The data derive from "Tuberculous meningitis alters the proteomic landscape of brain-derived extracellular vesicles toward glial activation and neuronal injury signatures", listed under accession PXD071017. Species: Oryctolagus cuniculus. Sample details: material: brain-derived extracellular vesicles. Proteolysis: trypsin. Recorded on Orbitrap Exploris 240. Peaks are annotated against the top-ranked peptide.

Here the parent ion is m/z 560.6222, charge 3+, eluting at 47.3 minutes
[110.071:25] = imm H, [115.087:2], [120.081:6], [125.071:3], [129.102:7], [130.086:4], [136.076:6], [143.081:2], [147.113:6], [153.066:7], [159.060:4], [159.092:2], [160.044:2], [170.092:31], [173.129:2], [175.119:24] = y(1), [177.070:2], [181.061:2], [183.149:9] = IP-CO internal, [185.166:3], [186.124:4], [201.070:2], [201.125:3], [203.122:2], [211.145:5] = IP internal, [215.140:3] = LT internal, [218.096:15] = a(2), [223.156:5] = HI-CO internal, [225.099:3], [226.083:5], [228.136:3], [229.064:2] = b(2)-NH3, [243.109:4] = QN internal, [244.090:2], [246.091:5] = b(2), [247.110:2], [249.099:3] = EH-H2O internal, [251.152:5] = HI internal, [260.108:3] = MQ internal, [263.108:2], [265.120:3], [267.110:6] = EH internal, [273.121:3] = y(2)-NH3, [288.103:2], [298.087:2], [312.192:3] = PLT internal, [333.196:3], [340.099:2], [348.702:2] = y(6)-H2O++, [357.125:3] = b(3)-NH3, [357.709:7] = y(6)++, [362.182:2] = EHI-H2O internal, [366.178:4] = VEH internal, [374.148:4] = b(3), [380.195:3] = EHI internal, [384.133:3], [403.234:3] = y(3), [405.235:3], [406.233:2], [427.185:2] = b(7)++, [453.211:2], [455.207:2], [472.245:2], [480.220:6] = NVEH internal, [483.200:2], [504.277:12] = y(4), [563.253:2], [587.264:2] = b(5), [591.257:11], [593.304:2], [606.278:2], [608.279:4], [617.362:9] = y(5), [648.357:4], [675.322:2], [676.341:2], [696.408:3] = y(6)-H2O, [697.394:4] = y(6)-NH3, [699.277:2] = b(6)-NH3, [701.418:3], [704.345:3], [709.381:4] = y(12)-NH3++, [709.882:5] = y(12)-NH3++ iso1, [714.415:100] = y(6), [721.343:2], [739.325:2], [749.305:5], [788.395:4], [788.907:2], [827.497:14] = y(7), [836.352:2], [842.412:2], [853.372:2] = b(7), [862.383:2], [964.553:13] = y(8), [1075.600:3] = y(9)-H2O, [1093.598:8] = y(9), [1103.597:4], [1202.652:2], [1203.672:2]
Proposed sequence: NMQNVEHIPLTLDR 99%
Molecular formula: C71H118N22O23S
Share of listed intensity explained: 62%
Bonds covered: 10 of 13
Species: Oryctolagus cuniculus
Observed mass: 1678.845 Da
Residues the ladder does not order: N1-M2, N4-V5, L12-D13